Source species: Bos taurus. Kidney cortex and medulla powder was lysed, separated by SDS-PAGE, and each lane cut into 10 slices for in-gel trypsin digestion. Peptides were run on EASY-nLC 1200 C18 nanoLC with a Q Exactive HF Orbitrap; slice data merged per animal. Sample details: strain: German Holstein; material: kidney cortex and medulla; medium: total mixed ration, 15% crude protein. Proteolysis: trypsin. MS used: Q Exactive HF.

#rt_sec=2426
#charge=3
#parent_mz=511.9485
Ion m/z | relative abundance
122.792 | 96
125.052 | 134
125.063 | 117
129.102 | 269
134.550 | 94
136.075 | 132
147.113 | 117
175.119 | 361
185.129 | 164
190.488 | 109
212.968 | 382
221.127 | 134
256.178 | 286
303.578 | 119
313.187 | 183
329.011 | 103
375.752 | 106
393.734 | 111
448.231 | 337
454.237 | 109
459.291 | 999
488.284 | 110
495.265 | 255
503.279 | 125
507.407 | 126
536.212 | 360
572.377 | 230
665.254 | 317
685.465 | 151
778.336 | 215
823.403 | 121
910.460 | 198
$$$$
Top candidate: RVC[+47.9847]EEIAIIPSKK
Match probability: 0.85
Not ruled out: another sequence or form (0.15)
Precursor error: +0.3 ppm
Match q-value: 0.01
From protein: Small ribosomal subunit protein eS17 (RPS17, A5PK63)
Position in protein: 33-45
Observed mass: 1532.824 Da
Stretches of unproven order: R1-V2, C3-E4, P10-K12
Peak identities:
- y(1), 147.113
- y(4), 459.291
- y(5), 572.377
- y(6), 685.465
- b(2), 256.178
- b(4), 536.212
- b(5), 665.254
- b(6), 778.336
- y(1)-H2O, 129.102
- int(IA), 185.129
- int(PSK), 313.187